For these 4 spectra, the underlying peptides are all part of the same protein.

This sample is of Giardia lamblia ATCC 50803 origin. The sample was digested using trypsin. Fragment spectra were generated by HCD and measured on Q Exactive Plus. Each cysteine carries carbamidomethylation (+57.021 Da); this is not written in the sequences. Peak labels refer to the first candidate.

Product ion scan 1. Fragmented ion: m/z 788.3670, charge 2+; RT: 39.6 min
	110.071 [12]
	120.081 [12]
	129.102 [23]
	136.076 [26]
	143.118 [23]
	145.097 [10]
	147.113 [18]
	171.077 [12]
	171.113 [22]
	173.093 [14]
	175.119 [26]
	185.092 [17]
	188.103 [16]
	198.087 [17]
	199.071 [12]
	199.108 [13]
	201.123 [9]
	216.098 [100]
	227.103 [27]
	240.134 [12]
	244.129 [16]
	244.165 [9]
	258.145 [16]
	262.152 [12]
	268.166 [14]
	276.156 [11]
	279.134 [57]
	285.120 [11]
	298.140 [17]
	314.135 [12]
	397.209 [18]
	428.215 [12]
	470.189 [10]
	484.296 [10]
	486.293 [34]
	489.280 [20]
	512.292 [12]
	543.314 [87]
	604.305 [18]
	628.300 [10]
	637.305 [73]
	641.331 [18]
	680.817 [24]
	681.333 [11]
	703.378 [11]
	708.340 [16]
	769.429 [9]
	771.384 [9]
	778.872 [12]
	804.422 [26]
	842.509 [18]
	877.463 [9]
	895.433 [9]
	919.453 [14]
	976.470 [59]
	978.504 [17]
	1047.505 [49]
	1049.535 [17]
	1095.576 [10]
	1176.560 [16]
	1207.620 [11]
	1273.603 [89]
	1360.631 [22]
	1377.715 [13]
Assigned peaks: 175.119 (y1), 262.152 (y2), 489.280 (y4), 604.305 (y5), 703.378 (y6), 804.422 (y7), 919.453 (y8), 976.470 (y9), 1047.505 (y10), 1176.560 (y11), 1273.603 (y12), 637.305 (y12 2+), 1360.631 (y13), 680.817 (y13 2+), 216.098 (b2), 628.300 (y12-H2O 2+), 198.087 (b2-H2O), 199.071 (b2-NH3), 285.120 (b3-H2O), 188.103 (a2), 185.092 (internal SP), 199.108 (internal PE-CO), 201.123 (internal TV), 227.103 (internal PE), 298.140 (internal PEA), 314.135 (internal SPE), 470.189 (internal PEAGD)
Hits: {"NTSPEAGDTVDNLSR": "99%"}

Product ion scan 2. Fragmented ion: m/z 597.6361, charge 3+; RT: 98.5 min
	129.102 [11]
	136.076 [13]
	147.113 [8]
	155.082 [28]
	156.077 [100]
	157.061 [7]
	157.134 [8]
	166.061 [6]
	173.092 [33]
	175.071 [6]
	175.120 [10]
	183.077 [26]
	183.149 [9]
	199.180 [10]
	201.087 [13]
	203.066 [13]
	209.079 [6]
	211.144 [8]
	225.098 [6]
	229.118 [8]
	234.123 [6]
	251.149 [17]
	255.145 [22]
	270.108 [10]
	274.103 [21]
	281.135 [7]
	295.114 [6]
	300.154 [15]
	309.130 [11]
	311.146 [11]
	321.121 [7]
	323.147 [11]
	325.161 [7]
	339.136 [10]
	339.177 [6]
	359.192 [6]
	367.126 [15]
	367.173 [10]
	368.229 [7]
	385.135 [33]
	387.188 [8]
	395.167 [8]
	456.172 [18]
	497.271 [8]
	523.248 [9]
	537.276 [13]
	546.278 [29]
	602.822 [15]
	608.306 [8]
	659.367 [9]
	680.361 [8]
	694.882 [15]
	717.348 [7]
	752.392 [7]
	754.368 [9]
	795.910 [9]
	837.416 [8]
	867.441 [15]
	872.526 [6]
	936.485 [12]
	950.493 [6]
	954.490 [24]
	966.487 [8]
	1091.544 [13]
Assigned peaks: 156.077 (y1), 255.145 (y2), 368.229 (y3), 497.271 (y4), 754.368 (y6), 954.490 (y8), 1091.544 (y9), 546.278 (y9 2+), 602.822 (y10 2+), 659.367 (y11 2+), 694.882 (y12 2+), 752.392 (y13 2+), 795.910 (y14 2+), 201.087 (b2), 837.416 (b8), 608.306 (y5-NH3), 936.485 (y8-H2O), 537.276 (y9-H2O 2+), 183.077 (b2-H2O), 270.108 (b3-H2O), 385.135 (b4-H2O), 456.172 (b5-H2O), 173.092 (a2), 175.071 (internal SD-CO), 203.066 (internal SD), 225.098 (internal HS), 251.149 (internal IH), 274.103 (internal ASD), 300.154 (internal DAI), 387.188 (internal SDAI)
Hits: {"EASDAIIHSLEQELVH": "99%"}

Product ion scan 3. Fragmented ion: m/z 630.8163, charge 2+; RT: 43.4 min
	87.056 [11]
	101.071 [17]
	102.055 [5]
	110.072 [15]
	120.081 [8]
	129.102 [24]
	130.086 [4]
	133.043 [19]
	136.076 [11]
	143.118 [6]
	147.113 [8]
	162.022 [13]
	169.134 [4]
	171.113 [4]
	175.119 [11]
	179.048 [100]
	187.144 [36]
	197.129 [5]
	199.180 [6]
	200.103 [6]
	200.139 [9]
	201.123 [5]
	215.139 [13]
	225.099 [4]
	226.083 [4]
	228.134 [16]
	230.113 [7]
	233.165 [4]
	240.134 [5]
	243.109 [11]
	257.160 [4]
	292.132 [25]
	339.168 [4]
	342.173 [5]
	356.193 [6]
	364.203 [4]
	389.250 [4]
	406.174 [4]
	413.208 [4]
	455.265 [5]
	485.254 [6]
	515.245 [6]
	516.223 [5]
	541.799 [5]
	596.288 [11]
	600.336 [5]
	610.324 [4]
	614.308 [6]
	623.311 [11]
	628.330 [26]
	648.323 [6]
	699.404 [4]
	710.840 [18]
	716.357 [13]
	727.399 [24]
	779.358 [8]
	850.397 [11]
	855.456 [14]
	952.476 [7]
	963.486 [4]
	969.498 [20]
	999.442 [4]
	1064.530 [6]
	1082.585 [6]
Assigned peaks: 179.048 (y1), 292.132 (y2), 406.174 (y3), 257.160 (b2), 515.245 (b4), 628.330 (b5), 727.399 (b6), 364.203 (b6 2+), 855.456 (b7), 969.498 (b8), 485.254 (b8 2+), 1082.585 (b9), 541.799 (b9 2+), 516.223 (y4-H2O), 240.134 (b2-NH3), 610.324 (b5-H2O), 952.476 (b8-NH3), 600.336 (a5), 699.404 (a6), 356.193 (internal QNL), 87.056 (immonium N), 101.071 (immonium Q), 102.055 (immonium E), 133.043 (immonium C(cam))
Hits: {"KQEEIVQNLC": "99%"}

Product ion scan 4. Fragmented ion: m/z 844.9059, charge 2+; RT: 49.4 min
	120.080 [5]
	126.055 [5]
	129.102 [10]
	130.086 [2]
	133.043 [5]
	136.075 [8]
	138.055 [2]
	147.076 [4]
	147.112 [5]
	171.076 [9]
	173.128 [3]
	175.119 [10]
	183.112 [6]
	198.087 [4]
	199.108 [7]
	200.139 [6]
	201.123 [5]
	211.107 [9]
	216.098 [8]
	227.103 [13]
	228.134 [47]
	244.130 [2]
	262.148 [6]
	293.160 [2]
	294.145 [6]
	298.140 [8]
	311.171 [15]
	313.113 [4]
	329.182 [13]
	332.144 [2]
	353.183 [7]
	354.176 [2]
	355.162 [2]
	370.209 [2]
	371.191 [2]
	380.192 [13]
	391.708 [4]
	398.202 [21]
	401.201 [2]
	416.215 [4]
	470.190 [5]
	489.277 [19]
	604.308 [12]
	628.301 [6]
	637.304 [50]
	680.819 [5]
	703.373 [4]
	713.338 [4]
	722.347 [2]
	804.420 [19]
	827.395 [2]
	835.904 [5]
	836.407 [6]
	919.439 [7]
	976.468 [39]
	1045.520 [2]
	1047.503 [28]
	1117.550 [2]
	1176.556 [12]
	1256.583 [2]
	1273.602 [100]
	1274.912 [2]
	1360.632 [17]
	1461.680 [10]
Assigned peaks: 175.119 (y1), 262.148 (y2), 489.277 (y4), 604.308 (y5), 703.373 (y6), 804.420 (y7), 919.439 (y8), 976.468 (y9), 1047.503 (y10), 1176.556 (y11), 1273.602 (y12), 637.304 (y12 2+), 1360.632 (y13), 680.819 (y13 2+), 1461.680 (y14), 228.134 (b2), 329.182 (b3), 416.215 (b4), 1256.583 (y12-NH3), 628.301 (y12-H2O 2+), 211.107 (b2-NH3), 311.171 (b3-H2O), 398.202 (b4-H2O), 200.139 (a2), 835.904 (precursor-H2O 2+), 173.128 (internal TV-CO), 183.112 (internal TV-H2O), 198.087 (internal NT-H2O), 199.108 (internal PE-CO), 201.123 (internal TV), 216.098 (internal NT), 227.103 (internal PE), 298.140 (internal PEA), 355.162 (internal PEAG), 470.190 (internal PEAGD), 836.407 (precursor-H2O 2+ isotope)
Hits: {"LNTSPEAGDTVDNLSR": "99%"}

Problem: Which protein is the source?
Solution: Uncharacterized protein (GL50803_0010167, A8B3P4, Giardia intestinalis).

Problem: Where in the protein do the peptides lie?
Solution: EASDAIIHSLEQELVH (291-306), LNTSPEAGDTVDNLSR (452-467), NTSPEAGDTVDNLSR (453-467), KQEEIVQNLC (935-944).

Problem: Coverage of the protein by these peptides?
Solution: Coverage 4% (42/1190 residues).